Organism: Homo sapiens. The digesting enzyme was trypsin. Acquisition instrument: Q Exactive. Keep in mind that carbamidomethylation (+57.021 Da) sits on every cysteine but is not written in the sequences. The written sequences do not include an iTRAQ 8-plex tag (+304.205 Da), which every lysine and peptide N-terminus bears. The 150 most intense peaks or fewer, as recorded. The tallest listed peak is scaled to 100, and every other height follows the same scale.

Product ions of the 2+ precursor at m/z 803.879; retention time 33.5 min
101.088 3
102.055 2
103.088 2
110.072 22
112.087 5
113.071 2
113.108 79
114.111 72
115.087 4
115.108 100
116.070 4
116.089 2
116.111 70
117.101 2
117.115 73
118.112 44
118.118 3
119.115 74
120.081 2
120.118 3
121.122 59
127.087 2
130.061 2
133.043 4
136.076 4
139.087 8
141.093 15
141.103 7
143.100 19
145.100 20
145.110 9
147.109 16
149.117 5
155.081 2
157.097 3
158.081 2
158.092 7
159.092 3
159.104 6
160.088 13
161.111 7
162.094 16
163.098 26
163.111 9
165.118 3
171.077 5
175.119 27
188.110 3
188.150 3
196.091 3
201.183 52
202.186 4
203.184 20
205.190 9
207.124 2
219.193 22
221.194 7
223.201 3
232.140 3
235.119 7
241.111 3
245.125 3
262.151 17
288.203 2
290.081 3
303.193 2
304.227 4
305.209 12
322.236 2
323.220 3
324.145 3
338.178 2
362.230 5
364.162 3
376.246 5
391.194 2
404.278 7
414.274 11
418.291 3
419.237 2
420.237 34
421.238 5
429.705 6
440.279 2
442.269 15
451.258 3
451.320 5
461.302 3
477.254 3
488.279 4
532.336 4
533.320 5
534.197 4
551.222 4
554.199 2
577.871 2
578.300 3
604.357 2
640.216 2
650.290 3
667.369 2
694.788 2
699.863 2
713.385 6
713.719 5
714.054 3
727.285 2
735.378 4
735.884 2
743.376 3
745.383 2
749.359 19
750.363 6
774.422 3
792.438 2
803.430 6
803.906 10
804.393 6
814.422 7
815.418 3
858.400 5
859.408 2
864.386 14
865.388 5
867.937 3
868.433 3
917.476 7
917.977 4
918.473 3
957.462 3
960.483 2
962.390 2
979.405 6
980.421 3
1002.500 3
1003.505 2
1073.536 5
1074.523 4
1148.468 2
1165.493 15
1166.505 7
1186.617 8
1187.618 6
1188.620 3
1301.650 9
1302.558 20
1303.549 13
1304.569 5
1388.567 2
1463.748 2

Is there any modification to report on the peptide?
Modifications to report: none.

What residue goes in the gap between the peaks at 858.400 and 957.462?
A gap of 99.062 fits valine (V), residue mass 99.068.

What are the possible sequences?
HWDDVVCESR (confidence 99%)

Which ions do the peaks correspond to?
115.108 reporter ion, 113.108 reporter ion, 119.115 reporter ion, 117.115 reporter ion, 114.111 reporter ion, 116.111 reporter ion, 121.122 reporter ion, 118.112 reporter ion, 175.119 y1, 110.072 imm H, 749.359 y6, 262.151 y2, 442.269 b1, 1165.493 y9, 864.386 y7, 414.274 a1, 1166.505 y9 iso1, 158.092 y1-NH3, 979.405 y8, 750.363 y6 iso1, 858.400 b4, 865.388 y7 iso1, 112.087 imm R-NH3, 133.043 imm C(cam), 534.197 y4-NH3, 551.222 y4, 650.290 y5, 743.376 b3, 159.092 imm W, 245.125 y2-NH3, 957.462 b5, 118.118 reporter ion, 120.118 reporter ion, 1148.468 y9-NH3, 859.408 b4 iso1, 102.055 imm E, 962.390 y8-NH3, 391.194 y3
Likely co-fragmented peptide: DIASTPHELYR/2 at m/z 803.43, with 338.178 y2, 533.320 b2, 604.357 b3, 792.438 b5, 814.422 y6, 1002.500 y8, 1073.536 y9, 1186.617 y10